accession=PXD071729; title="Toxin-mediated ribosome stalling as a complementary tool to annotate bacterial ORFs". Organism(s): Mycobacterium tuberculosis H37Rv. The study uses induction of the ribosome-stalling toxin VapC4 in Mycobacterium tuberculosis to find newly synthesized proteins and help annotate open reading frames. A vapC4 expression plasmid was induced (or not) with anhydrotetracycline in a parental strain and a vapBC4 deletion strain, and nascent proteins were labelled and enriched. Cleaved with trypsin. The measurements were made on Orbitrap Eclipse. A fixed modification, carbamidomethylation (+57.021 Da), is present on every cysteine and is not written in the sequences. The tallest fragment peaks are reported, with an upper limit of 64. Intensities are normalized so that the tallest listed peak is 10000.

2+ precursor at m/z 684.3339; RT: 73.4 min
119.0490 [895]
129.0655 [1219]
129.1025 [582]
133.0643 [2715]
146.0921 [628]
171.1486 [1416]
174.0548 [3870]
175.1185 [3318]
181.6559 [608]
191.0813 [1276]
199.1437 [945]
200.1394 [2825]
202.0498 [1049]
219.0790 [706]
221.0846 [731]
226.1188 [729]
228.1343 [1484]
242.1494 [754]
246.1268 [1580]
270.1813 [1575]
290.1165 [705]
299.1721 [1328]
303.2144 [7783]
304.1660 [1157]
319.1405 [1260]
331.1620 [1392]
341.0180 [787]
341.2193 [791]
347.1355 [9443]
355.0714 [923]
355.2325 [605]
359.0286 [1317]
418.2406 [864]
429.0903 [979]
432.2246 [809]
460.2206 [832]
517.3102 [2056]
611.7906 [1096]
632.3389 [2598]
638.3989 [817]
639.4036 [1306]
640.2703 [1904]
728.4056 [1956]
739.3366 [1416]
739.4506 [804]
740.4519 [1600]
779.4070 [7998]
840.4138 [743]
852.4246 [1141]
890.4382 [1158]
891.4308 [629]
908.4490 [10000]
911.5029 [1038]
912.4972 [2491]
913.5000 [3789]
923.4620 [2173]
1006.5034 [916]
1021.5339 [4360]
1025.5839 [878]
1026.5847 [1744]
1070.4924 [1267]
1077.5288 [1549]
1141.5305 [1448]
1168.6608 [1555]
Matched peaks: y1 +R (175.1185), y2 +K (303.2144), y3 +D (418.2406), y4 +V (517.3102), y5 +D (632.3389), y6 +F (779.4070), y7 +E (908.4490), y8 +L (1021.5339), b2 +GA (129.0655), b3 +W(+31.99) (347.1355), b4 +L (460.2206), y7-H2O (890.4382), y7-NH3 (891.4308), y9-NH3++ (611.7906), a3 (319.1405), a4 (432.2246), internal AW(+31.99) (290.1165)
Leading candidate: GAW(+31.99)LEFDVDKR
Certainty: high, 90%
Competing matches: none found
Modifications: dioxidation on W3
Chemical formula: C61H90N16O20
Theoretical neutral mass: 1366.6517 Da
Backbone bonds with an ion: 9 of 10
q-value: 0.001
Protein match: DNA-directed RNA polymerase subunit beta (rpoB, P9WGY9)
Protein's organism: Mycobacterium tuberculosis
Measured neutral mass: 1366.653 Da